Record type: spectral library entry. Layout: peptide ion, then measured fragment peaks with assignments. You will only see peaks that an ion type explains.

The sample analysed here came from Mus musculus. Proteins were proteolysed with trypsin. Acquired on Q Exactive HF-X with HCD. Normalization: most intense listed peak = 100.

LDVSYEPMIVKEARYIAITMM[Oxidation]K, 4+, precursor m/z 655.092
<p m="201.123" h="40"/> a2;
<p m="229.119" h="55"/> b2;
<p m="230.149" h="9"/> y2-CH4SO;
<p m="294.147" h="13"/> y2;
<p m="302.135" h="13"/> internal DVS;
<p m="328.188" h="10"/> b3;
<p m="342.185" h="10"/> internal PMI;
<p m="380.142" h="13"/> internal SYE;
<p m="526.232" h="15"/> y4;
<p m="575.325" h="10"/> y10-CH4SO^2+;
<p m="607.323" h="10"/> y10^2+;
<p m="637.682" h="42"/> y16^3+;
<p m="646.354" h="10"/> y6-CH4SO;
<p m="735.042" h="12"/> y18^3+;
<p m="735.891" h="13"/> y12^2+;
<p m="764.057" h="18"/> y19^3+;
<p m="785.423" h="19"/> y13^2+;
<p m="785.924" h="23"/> y13^2+ 13C;
<p m="841.956" h="16"/> y14^2+;
<p m="907.483" h="12"/> y15^2+;
<p m="956.016" h="100"/> y16^2+;
<p m="988.529" h="13"/> y17-CH4SO^2+;
<p m="990.025" h="12"/> b17^2+;
<p m="1020.530" h="19"/> y17^2+
Estimated confidence: 90%
Other candidates: LDVSYEPMIVKEARYIAITM[Oxidation]MK, 10%